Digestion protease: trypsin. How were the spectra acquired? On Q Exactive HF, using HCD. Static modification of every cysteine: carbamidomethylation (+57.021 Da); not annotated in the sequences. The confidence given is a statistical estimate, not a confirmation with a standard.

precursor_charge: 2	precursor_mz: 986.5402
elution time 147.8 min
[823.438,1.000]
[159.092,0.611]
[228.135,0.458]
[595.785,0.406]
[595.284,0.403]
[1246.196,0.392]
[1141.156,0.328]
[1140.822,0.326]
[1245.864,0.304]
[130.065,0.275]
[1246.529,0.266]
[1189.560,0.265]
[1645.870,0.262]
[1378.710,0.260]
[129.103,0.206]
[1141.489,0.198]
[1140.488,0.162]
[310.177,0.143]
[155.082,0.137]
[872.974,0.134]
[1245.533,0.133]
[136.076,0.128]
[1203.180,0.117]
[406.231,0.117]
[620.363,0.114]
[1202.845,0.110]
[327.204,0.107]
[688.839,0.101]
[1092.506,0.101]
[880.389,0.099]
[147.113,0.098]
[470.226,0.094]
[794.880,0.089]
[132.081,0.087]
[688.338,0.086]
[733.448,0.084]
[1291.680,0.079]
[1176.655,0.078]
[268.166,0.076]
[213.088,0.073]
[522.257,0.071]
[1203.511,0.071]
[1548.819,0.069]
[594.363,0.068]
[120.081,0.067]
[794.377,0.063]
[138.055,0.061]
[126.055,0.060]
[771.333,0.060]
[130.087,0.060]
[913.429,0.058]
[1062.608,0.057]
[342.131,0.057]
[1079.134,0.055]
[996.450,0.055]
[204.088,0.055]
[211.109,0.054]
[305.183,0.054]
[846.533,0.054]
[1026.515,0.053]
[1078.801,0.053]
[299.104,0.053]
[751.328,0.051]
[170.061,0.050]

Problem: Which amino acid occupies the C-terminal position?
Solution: Lysine (K).

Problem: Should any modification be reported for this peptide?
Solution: Modifications to report: none.

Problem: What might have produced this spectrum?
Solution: INVPGISDNSEIITITGTK, 99%

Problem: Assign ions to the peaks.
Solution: 129.103: y1-H2O | 130.087: y1-NH3 | 147.113: y1 | 211.109: b2-NH3 | 228.135: b2 | 268.166: int(PGI) | 305.183: y3 | 310.177: b3-NH3 | 327.204: b3 | 406.231: y4 | 470.226: int(PGISD) | 594.363: b6 | 620.363: y6 | 733.448: y7 | 823.438: y16^2 | 846.533: y8 | 872.974: y17^2 | 1062.608: y10 | 1176.655: y11 | 1291.680: y12 | 1378.710: y13 | 1548.819: y15 | 1645.870: y16

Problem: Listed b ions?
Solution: b2, b3 and b6.